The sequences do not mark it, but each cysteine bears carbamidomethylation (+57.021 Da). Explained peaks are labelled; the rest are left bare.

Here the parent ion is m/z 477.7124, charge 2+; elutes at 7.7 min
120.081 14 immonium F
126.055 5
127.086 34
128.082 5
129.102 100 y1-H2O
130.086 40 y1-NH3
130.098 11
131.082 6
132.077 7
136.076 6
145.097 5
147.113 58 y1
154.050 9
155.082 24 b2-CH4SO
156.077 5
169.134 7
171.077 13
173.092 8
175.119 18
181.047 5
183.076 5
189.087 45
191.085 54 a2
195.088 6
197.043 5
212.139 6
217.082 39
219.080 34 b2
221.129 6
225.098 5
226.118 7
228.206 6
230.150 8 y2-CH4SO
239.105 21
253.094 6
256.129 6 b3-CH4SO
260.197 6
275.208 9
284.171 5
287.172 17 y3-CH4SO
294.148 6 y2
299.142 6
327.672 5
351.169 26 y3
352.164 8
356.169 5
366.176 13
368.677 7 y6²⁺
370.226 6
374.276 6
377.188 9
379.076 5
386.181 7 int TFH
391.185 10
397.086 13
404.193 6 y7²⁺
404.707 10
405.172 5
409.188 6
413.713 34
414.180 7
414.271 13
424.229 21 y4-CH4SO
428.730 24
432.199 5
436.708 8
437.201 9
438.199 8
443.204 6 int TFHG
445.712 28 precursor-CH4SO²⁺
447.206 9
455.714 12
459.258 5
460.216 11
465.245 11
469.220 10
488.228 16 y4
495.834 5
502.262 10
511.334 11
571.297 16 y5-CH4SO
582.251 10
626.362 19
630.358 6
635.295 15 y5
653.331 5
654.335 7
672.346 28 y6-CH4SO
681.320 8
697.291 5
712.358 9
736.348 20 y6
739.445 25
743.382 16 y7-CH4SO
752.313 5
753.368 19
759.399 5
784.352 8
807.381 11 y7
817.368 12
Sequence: M(+15.99)ATFHGM(+15.99)K
How sure: 0.99
Not ruled out: none
PTMs: oxidation on M1 and oxidation on M7 | Mass error: +0.4 ppm | Share of listed intensity explained: 44% | Backbone bonds with an ion: 7 of 7 | Taxon: Homo sapiens | Residues the ladder does not order: none
Likely also present: SEIDHVKK (2+, m/z 478.26): b2 (217.082), y2 (275.208), y3 (374.276), y4 (511.334), b5 (582.251), y5 (626.362), b6 (681.320), y6 (739.445)

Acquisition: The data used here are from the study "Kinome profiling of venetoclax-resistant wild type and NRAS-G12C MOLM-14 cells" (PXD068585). organism=Homo sapiens. The sample: strain: MOLM-14; material: cells; genotype: NRAS G12C; extract: multiplexed kinase inhibitor bead enrichment. Digestion protease: trypsin. Peptides were fragmented with HCD and the spectra were recorded on Q Exactive HF.